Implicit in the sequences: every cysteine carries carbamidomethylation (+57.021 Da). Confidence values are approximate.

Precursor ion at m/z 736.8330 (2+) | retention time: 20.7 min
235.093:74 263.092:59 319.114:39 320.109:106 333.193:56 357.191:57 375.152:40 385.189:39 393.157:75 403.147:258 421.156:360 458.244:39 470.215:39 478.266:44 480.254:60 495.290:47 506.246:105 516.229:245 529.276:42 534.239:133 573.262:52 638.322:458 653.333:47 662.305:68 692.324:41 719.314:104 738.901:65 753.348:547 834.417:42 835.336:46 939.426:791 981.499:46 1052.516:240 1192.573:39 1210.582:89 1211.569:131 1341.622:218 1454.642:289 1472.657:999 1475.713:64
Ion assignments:
- y4, 480.254
- y6, 638.322
- y7, 753.348
- y8, 939.426
- y8^2, 470.215
- y9, 1052.516
- y11, 1210.582
- y12, 1341.622
- b2, 263.092
- b3, 320.109
- b4, 421.156
- b5, 534.239
- b7, 835.336
- y11-H2O, 1192.573
- y12-H2O^2, 662.305
- b4-H2O, 403.147
- b5-H2O, 516.229
- a2, 235.093
- a5, 506.246
- parent, 1472.657
Best hit: MMGTIWDGTFTGR
Estimated probability: 99%
Molecular formula: C64H97N17O19S2 | Theoretical neutral mass: 1471.6588 Da | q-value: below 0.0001

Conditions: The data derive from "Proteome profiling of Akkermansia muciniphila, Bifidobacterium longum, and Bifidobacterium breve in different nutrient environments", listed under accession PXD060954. Species: Akkermansia muciniphila ATCC BAA-835. Sample details: strain: ATCC BAA-835; treatment: monoculture; medium: BHI base medium; material: cell pellet; time: 24 h. Enzyme used for proteolysis: trypsin. Acquisition was done on timsTOF Pro.